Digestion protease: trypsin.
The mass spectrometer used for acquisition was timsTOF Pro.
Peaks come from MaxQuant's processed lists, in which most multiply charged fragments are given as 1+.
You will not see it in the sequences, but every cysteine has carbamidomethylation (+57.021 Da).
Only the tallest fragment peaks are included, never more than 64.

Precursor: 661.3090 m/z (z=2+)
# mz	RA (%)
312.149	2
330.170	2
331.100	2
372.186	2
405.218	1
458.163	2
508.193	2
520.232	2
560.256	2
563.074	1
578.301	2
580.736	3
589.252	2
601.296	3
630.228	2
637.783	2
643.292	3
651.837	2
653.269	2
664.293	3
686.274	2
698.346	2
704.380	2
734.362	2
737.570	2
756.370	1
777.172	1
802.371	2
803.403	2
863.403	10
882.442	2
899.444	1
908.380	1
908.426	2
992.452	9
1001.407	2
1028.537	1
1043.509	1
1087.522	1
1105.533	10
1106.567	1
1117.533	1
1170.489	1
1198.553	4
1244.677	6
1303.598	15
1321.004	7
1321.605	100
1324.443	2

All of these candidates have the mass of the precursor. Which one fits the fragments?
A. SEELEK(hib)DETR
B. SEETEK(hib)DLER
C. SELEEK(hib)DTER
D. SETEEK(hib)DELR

Option: C; peptide: SELEEK(hib)DTER.

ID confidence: 90%
Fragment assignments: 520.232 y4+; 734.362 y5+; 863.403 y6+; 992.452 y7+; 1105.533 y8+; 330.170 b3+; 802.371 b6+; 1087.522 y8-H2O+; 312.149 b3-H2O+; 1001.407 b8-NH3+; 1321.605 parent+